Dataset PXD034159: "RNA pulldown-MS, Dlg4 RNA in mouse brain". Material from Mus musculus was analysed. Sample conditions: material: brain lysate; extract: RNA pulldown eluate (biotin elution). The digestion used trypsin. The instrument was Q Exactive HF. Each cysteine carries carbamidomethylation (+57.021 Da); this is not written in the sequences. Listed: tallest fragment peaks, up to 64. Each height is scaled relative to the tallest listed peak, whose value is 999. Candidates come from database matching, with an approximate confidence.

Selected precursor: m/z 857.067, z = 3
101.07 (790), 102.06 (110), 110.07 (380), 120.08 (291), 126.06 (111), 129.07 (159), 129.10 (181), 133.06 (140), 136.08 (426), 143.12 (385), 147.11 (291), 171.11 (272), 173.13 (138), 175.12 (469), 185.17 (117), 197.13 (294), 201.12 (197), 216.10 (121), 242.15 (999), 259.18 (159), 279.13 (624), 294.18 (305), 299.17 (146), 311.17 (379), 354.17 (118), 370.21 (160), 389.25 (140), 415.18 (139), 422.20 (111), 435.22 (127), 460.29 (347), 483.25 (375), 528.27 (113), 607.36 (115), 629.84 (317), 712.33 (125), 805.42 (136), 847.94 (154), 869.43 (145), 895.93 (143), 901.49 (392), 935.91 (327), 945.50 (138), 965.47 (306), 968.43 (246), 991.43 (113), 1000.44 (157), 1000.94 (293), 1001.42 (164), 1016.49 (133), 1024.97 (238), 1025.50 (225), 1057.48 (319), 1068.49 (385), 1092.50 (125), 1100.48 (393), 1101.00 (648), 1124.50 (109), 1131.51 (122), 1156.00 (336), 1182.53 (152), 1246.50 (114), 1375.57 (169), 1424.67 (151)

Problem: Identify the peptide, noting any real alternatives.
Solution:
1. AGLQSLETSGHLEDDFDM(ox)FALTR (0.99)

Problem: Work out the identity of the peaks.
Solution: 242.15 b_3, 101.07 a_2, 175.12 y_1, 1100.48 y_19(2+), 110.07 imm H, 460.29 y_4, 1156.00 y_20-NH3(2+), 935.91 y_16(2+), 1000.94 y_17(2+) M+1, 120.08 imm F, 968.43 y_17-CH4SO(2+), 1375.57 y_11, 370.21 b_4, 129.07 b_2, 1000.44 y_17(2+), 1424.67 y_12-CH4SO, 299.17 GLQ internal, 869.43 y_7, 389.25 y_3, 805.42 y_7-CH4SO, 1016.49 y_8, 435.22 y_7(2+), 1131.51 y_9, 607.36 y_5, 991.43 y_17-H2O(2+), 102.06 imm E

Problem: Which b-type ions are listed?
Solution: b2, b3 and b4.